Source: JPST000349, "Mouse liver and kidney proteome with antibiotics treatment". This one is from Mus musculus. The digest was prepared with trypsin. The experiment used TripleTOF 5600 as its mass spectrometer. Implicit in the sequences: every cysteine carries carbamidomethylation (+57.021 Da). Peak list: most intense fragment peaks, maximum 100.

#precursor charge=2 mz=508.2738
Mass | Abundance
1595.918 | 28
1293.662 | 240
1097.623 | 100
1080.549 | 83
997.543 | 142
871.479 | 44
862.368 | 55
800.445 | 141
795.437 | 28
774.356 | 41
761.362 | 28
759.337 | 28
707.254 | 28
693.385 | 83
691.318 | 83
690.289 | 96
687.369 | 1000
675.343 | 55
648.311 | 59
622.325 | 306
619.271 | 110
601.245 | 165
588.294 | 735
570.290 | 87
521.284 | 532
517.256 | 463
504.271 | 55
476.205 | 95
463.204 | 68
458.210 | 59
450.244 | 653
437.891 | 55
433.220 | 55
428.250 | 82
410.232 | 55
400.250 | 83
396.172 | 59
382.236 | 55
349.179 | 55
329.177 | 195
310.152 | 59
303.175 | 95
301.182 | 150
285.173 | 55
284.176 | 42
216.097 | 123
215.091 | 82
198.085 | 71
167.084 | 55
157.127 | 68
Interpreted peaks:
| m/z | ion |
|---|---|
| 517.26 | y5 |
| 588.29 | y6 +A |
| 687.37 | y7 +V |
| 800.45 | y8 +L |
| 871.48 | y9 +A |
| 216.10 | b3 +GSA |
| 329.18 | b4 +L |
| 428.25 | b5 +V |
| 570.29 | y6-18 |
| 198.09 | b3-18 |
| 410.23 | b5-18 |
| 301.18 | a4 |
| 400.25 | a5 |
Interpretation: GSALVAPASDK
Confidence: 99%
Mods: none
Molecular formula: C43H74N12O16
Theoretical neutral mass: 1014.5346 Da
Error: -1.5 ppm
Intensity explained: 45%
Source protein: Vitamin K-dependent gamma-carboxylase (Ggcx, Q9QYC7)
Taxon: Mus musculus